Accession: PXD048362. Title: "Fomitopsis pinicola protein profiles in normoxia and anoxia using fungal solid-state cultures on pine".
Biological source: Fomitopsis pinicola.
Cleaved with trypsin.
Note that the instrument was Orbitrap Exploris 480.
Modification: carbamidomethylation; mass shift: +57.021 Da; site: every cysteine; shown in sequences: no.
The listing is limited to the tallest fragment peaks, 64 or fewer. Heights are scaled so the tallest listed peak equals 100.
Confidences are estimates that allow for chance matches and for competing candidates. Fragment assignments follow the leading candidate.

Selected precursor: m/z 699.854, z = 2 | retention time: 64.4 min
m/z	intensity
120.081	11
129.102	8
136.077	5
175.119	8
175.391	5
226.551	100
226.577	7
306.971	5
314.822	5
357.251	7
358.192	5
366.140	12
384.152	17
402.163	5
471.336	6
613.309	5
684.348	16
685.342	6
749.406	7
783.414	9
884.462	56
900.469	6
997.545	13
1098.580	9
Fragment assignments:
imm(F): 120.081
imm(Y): 136.077
y1: 175.119
b4-H2O: 384.152
b4: 402.163
y4: 613.309
y5: 684.348
y6: 783.414
y7: 884.462
y8: 997.545
Rank 1: EGNTITVAQYFR
Conf.: very high, 99%
PTMs: none | Monoisotopic mass: 1397.6939 Da | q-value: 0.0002 | Source protein: Argonaute-like protein (FOMPIDRAFT_1058570, S8FRA0) | Protein positions: 341-352 | Precursor neutral mass: 1397.693 Da | Order not fixed by the main ion series: E1-T4, Q9-F11